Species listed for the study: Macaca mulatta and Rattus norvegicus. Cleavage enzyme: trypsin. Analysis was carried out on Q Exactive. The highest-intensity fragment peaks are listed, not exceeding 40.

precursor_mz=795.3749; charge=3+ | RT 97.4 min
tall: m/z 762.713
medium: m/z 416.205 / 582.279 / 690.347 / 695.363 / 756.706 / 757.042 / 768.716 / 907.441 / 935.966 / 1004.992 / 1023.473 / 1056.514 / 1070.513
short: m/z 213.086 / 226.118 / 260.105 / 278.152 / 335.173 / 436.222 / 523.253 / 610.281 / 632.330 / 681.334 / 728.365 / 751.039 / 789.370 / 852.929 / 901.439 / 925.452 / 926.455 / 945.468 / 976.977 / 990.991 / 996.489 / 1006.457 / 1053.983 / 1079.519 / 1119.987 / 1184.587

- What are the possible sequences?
  MQRPS[+79.9663]LPDLSRPNTTSSTGMK
Match confidence: firm
Competing matches: none in contention

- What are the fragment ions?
  int. PD (213.086); b2 (260.105); y2 (278.152); y3 (335.173); b3 (416.205); y4 (436.222); y5 (523.253); b5-H3PO4 (582.279); y6 (610.281); b11-H3PO4^2 (632.330); y13^2 (690.347); b6-H3PO4 (695.363); precursor-H3PO4^3 (762.713); precursor-H2O^3 (789.370); y16^2 (852.929); b8-H3PO4 (907.441); y18-H3PO4^2 (935.966); b19-H3PO4^2 (1004.992); y10 (1023.473); b19^2 (1053.983); b20-H3PO4^2 (1070.513)

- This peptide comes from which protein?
  WAS/WASL-interacting protein family member 2 (WIPF2, G7NI88, Macaca mulatta), residues 151 to 171.

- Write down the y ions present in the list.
  y2, y3, y4, y5, y6, y10, y13 and y16.

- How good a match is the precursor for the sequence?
  Using the theoretical m/z of 795.3748, one obtains an error of +0.1 ppm.

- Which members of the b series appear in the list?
  b2, b3 and b19.